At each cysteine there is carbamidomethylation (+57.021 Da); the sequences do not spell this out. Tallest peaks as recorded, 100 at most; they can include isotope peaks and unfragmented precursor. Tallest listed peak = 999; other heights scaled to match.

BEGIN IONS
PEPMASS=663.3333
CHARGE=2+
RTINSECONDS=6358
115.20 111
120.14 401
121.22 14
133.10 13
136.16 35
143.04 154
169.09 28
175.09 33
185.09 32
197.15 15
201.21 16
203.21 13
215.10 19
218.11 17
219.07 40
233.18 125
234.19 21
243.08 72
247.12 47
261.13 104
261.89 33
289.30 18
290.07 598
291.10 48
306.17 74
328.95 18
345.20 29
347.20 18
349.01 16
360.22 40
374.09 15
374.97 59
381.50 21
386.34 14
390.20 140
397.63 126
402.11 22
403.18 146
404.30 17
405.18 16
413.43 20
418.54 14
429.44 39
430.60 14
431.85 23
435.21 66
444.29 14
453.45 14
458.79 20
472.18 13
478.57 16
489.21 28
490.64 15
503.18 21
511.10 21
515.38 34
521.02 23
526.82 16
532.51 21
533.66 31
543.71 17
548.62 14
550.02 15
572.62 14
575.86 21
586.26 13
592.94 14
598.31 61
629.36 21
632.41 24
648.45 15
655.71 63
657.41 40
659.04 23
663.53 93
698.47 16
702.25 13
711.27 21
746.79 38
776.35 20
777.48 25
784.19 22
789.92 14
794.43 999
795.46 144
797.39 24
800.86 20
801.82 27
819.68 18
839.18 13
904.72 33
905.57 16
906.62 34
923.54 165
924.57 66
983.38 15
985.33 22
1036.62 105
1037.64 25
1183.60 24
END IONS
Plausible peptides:
1) (+43.01)-VFLEPVYEMR (confidence 0.90)
Formula: C61H92N14O17S
Mass error: +2.6 ppm
Share of listed intensity explained: 60%
Order not shown by the fragments: none
Assignments: 115.20: a_1 | 120.14: imm F | 136.16: imm Y | 143.04: b_1 | 175.09: y_1 | 290.07: b_2 | 306.17: y_2 | 397.63: y_6++ | 403.18: b_3 | 404.30: b_3 M+1 | 435.21: y_3 | 598.31: y_4 | 629.36: b_5 | 794.43: y_6 | 795.46: y_6 M+1 | 923.54: y_7 | 924.57: y_7 M+1 | 1036.62: y_8 | 1037.64: y_8 M+1 | 1183.60: y_9

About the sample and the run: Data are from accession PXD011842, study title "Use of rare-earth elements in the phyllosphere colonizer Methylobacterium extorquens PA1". Sample: Methylorubrum extorquens PA1. Conditions of this sample: strain: PA1; material: bacterial cells. Enzymatic digestion was performed using trypsin. Acquired on Orbitrap Fusion with HCD. Low-resolution MS/MS; allow 0.5 m/z on fragment masses.